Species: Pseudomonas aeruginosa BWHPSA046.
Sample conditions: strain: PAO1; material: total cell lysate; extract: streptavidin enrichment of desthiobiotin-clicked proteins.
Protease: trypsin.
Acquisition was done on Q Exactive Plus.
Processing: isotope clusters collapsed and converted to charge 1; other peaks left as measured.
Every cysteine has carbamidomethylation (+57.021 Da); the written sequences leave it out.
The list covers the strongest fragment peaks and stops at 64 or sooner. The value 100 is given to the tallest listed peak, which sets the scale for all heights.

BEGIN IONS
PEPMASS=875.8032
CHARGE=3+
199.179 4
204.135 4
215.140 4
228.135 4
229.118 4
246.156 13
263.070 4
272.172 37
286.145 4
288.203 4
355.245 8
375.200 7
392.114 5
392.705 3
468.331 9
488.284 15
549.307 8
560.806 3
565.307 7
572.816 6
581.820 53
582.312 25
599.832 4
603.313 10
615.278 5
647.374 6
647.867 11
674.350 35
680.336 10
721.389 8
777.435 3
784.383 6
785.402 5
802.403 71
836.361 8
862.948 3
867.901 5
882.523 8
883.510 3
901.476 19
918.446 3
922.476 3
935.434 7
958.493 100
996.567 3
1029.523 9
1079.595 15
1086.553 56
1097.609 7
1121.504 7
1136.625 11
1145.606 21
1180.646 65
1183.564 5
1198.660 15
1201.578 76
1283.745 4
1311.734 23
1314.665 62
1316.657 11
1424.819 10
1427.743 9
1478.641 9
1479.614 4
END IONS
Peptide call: RVVINK(carb)ENTTIIDGAGVQADIEAR
How sure: probable
Modified residues: carbamylation on K6 | Formula: C110H189N35O39 | Theoretical neutral mass: 2624.3882 Da | Share of listed intensity explained: 71% | Bonds covered: 18 of 23 | Observed mass: 2624.388 Da | Residues whose order the peaks leave open: R1-V3, N5-E7, A23-R24
Assigned peaks:
m/z 215.140: int. TI
m/z 228.135: int. IN
m/z 229.118: int. ID
m/z 246.156: y2
m/z 355.245: b3
m/z 375.200: y3
m/z 392.705: y7-H2O++
m/z 468.331: b4
m/z 488.284: y4
m/z 549.307: b9++
m/z 599.832: b10++
m/z 603.313: y5
m/z 647.374: b11-H2O++
m/z 647.867: b11-NH3++
m/z 674.350: y6
m/z 784.383: y7-H2O
m/z 802.403: y7
m/z 882.523: b7
m/z 901.476: y8
m/z 958.493: y9
m/z 996.567: b8
m/z 1029.523: y10
m/z 1079.595: b9-H2O
m/z 1086.553: y11
m/z 1097.609: b9
m/z 1180.646: b10-H2O
m/z 1183.564: y12-H2O
m/z 1198.660: b10
m/z 1201.578: y12
m/z 1283.745: a11
m/z 1311.734: b11
m/z 1314.665: y13
m/z 1424.819: b12
m/z 1427.743: y14